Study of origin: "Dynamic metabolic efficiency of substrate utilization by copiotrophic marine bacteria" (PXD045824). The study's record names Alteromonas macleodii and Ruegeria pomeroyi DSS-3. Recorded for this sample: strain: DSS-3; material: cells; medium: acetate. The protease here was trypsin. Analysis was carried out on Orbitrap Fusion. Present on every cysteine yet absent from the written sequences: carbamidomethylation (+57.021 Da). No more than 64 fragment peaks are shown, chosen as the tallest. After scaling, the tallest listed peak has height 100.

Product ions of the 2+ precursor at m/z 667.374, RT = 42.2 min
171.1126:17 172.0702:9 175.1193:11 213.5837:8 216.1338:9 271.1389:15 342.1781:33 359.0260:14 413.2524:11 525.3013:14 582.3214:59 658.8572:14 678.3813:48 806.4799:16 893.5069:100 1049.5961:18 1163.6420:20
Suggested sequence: AVNGVSKTTITSR (confident)
Mods: none; Molecular formula: C55H100N18O20; Monoisotopic mass: 1332.7361 Da; Protein: Outer membrane porin (SPO3430, Q5LMY2); Position in protein: 48-60; Organism: Ruegeria pomeroyi
Labelled peaks: [(175.1193, "y_1+"), (678.3813, "y_6+"), (806.4799, "y_7+"), (893.5069, "y_8+"), (1049.5961, "y_10+"), (525.3013, "y_10++"), (1163.6420, "y_11+"), (582.3214, "y_11++"), (171.1126, "b_2+"), (342.1781, "b_4+"), (658.8572, "p-NH3++"), (172.0702, "int(NG)"), (216.1338, "int(SK)"), (271.1389, "int(VNG)")]